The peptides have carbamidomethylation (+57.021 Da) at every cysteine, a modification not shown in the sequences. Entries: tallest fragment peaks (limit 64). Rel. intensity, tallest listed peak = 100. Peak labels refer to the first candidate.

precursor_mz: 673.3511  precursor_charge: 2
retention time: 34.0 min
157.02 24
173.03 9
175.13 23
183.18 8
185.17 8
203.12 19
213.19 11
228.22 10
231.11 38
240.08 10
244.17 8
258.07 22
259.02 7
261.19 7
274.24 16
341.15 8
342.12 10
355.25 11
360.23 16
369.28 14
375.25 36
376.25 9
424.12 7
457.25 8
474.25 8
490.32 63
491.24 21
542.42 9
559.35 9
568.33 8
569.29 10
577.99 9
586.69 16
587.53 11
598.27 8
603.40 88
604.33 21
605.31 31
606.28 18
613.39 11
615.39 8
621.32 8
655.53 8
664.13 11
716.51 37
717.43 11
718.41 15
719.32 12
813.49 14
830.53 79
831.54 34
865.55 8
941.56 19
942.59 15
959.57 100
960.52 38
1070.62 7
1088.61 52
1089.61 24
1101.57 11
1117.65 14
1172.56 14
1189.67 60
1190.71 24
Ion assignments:
mz,ion
175.13,y1+
274.24,y2+
375.25,y3+
490.32,y4+
603.40,y5+
716.51,y6+
830.53,y7+
959.57,y8+
1088.61,y9+
1189.67,y10+
258.07,b3+
813.49,y7-NH3+
941.56,y8-H2O+
1070.62,y9-H2O+
369.28,b4-H2O+
613.39,b6-NH3+
376.25,y3+ isotope
491.24,y4+ isotope
604.33,y5+ isotope
717.43,y6+ isotope
831.54,y7+ isotope
942.59,y8-H2O+ isotope
960.52,y8+ isotope
1089.61,y9+ isotope
1190.71,y10+ isotope
Top candidate: GVTEENLLDTVR
Confidence in the match: near certain, 99%
Mods: none | Molecular formula: C56H96N16O22 | Intensity explained: 64% | Bond coverage: 10 of 11 | Precursor neutral mass: 1344.688 Da | Residues the ladder does not order: G1-V2

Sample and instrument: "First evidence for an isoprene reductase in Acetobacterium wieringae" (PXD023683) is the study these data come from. Recorded for this sample: organism: enrichment culture (Acetobacterium wieringae and Comamonas sp.); material: cells; medium: H2/bicarbonate minimal medium; treatment: isoprene; time: 10 days. Cleaved with trypsin. Instrument and fragmentation method: Orbitrap Fusion Lumos, HCD. MS2 resolution: low (0.5 m/z tolerance).